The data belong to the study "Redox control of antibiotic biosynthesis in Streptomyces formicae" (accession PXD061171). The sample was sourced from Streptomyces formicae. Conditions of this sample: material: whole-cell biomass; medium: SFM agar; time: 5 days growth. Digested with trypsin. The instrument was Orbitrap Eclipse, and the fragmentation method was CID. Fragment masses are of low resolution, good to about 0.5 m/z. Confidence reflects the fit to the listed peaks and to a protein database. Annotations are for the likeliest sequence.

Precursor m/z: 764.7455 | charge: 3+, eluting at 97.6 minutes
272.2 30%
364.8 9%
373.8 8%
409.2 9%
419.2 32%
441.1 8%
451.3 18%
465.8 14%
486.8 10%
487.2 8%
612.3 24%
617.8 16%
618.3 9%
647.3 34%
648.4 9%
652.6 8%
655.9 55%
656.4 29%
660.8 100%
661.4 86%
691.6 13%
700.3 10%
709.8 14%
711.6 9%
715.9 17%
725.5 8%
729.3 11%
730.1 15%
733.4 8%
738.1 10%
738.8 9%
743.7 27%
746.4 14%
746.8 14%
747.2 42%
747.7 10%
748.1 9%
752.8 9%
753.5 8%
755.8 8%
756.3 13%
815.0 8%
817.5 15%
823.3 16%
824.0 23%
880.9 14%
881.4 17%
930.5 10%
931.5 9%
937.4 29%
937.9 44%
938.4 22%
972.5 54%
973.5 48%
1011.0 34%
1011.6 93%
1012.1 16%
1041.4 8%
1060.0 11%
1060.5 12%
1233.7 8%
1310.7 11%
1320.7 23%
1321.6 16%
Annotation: 272.2 -> y2+ +PR; 419.2 -> y3+ +F; 647.3 -> y5+ +DL; 972.5 -> y8+ +PEV; 486.8 -> y8++; 1233.7 -> y10+ +NM(ox); 617.8 -> y10++; 738.8 -> y12++ +LE; 817.5 -> b6+; 930.5 -> b7+ +L; 1320.7 -> b10+ +ENM(ox); 660.8 -> b10++; 823.3 -> b13++ +PEV; 880.9 -> b14++ +D; 937.9 -> b15++ +L; 1011.0 -> b16++ +F; 729.3 -> y12-H2O++ or y6-NH3+; 746.4 -> y6+ or b5+; 648.4 -> y5+ isotope; 1321.6 -> b10+ isotope
Leading candidate: (tmtpro)-GVLTAALENM(ox)PEVDLFPR [very strong]
Modified residues: a TMTpro tag on the N-terminus and oxidation on M10; Elemental formula: C96[13C]7H167N23[15N]2O31S; Theoretical neutral mass: 2291.2156 Da; Neutral mass: 2291.215 Da; Order taken from the database: G1-A6, N9-M10, P11-V13, P17-R18